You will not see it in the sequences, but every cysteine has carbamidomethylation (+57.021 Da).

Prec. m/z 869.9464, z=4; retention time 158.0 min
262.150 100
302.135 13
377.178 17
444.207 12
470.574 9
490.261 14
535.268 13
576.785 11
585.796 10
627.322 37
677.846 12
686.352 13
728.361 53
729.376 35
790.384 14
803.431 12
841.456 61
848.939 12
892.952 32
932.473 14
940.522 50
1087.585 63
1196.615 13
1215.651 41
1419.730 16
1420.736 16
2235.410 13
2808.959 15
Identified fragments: y2 +SR 262.150; y3 +D 377.178; y4 +L 490.261; y5 +H 627.322; y6 +T 728.361; y7 +L 841.456; y8 +V 940.522; y9 +F 1087.585; y10 +Q 1215.651; y12 +GF 1419.730; y13 2+ +C 790.384; b4 444.207; b7 +LFV 803.431; b8 +E 932.473; b9 2+ +H 535.268; b10 2+ +T 585.796; b16 2+ 892.952; b6-H2O 686.352; b10-H2O 2+ 576.785; b15-NH3 2+ 848.939; int TEA 302.135; y12 M+1 1420.736
Top hit: KAEDLFVEHTLSLTEALCGFQFVLTHLDSR, 0.99
Modifications: only the fixed ones
Calculated monoisotopic mass: 3475.7446 Da
Precursor mass error: +3.4 ppm
Matched intensity: 87%
Bonds covered: 17 of 29
Protein: Seed maturation protein PM37 (PM37, Q9SWB5)
Location: 268-297
Measured neutral mass: 3475.756 Da
Order not shown by the fragments: K1-D4, L5-V7, L11-A16, G19-F20, S29-R30

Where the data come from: Origin (species): Glycine max. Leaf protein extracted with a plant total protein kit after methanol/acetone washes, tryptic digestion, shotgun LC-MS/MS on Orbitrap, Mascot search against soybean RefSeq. The sample: material: leaf; setting: growth chamber, vermiculite; time: 28 days after planting. Peptides were produced with trypsin as the protease. The instrument in this experiment was Q Exactive HF.